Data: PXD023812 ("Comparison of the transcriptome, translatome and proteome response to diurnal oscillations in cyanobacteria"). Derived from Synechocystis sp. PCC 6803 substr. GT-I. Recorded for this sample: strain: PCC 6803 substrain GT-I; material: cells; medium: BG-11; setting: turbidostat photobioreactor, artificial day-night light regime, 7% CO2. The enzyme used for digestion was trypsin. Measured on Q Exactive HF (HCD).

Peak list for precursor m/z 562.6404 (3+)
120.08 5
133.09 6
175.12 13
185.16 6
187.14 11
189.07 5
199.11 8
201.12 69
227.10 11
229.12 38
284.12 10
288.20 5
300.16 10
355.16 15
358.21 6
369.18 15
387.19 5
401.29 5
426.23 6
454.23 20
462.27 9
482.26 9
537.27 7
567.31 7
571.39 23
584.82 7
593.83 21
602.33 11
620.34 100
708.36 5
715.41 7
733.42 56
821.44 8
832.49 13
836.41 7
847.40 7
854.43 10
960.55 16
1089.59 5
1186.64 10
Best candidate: DLASLPEGAVIGTSSLR
Confidence in the match: 0.99
Modified residues: none; Chemical formula: C72H124N20O26; Calculated monoisotopic mass: 1684.8996 Da; Bond coverage: 12 of 16; Measured neutral mass: 1684.899 Da; Order not shown by the fragments: D1-L2, G8-A9, G12-T13
Assignments: 175.12 y1; 199.11 internal-PE-CO; 201.12 a2; 227.10 internal-PE; 229.12 b2; 284.12 internal-PEG; 288.20 y2; 300.16 b3; 355.16 internal-PEGA; 358.21 y3-NH3; 369.18 b4-H2O; 387.19 b4; 454.23 internal-PEGAV; 462.27 y4; 482.26 b5-H2O; 567.31 internal-PEGAVI; 584.82 y12-H2O^2+; 593.83 y12^2+; 602.33 y6-H2O; 620.34 y6; 708.36 b7-H2O; 715.41 y7-H2O; 733.42 y7; 832.49 y8; 836.41 b9-H2O; 854.43 b9; 960.55 y10; 1089.59 y11; 1186.64 y12